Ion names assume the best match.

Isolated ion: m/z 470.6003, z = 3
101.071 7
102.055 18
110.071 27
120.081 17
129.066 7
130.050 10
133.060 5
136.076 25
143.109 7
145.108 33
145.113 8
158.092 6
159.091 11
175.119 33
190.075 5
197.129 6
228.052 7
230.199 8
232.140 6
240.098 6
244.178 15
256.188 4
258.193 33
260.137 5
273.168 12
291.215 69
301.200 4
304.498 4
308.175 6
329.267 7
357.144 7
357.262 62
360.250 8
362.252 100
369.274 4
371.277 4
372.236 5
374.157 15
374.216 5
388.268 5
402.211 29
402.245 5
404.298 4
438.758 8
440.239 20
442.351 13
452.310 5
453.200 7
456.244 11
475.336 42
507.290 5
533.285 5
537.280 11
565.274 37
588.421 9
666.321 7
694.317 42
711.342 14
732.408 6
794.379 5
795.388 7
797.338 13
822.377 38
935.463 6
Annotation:
362.25,y2
291.22,y1
694.32,b4
475.34,y3
822.38,b5
565.27,b3
145.11,whole tag
402.21,b2
136.08,imm. Y
102.06,imm. E
273.17,b1
537.28,a3
588.42,y4
101.07,imm. Q
666.32,a4
935.46,b6
794.38,a5
374.22,a2
Candidate peptides:
1. [iTRAQ4plex]-QEYEQLIAK[iTRAQ4plex] - secure, 99%
Theoretical neutral mass: 1408.7806 Da; Cleavages seen: 8 of 8; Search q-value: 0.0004; Protein: Keratin, type I cytoskeletal 9 (KRT9, P35527); Position in protein: 328-336

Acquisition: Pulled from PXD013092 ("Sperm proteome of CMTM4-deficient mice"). In terms of species, the sample is from Mus musculus. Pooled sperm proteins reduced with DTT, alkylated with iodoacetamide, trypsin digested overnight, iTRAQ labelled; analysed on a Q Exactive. Sample conditions: material: sperm; itraq mix: Cmtm4 knockout and wild type. Proteolysis was carried out with trypsin. The instrument was Q Exactive.